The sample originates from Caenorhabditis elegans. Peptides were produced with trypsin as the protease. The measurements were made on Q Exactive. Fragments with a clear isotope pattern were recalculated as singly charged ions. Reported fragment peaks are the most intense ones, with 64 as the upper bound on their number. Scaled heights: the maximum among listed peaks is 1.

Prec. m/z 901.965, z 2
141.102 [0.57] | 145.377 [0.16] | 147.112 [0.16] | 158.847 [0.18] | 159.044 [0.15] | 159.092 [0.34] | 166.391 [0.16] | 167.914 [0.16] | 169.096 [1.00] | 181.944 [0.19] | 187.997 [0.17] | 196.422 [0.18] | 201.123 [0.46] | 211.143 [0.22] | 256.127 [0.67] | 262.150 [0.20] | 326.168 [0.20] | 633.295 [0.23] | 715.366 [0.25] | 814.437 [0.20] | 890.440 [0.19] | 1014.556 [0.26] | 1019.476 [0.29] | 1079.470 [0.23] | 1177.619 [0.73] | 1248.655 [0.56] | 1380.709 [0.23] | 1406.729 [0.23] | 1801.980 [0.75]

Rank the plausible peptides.
DIPASAAYLSVYEYLK
Assignment confidence: 99%

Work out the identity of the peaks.
* 1177.62 = y9
* 1248.66 = y10
* 201.12 = a2
* 1014.56 = y8
* 715.37 = y5
* 1406.73 = y12
* 814.44 = y6
* 326.17 = b3
* 147.11 = y1

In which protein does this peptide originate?
Protein dif-1 (dif-1, Q27257), residues 176 to 191.

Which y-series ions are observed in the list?
y1, y5, y6, y8, y9, y10 and y12.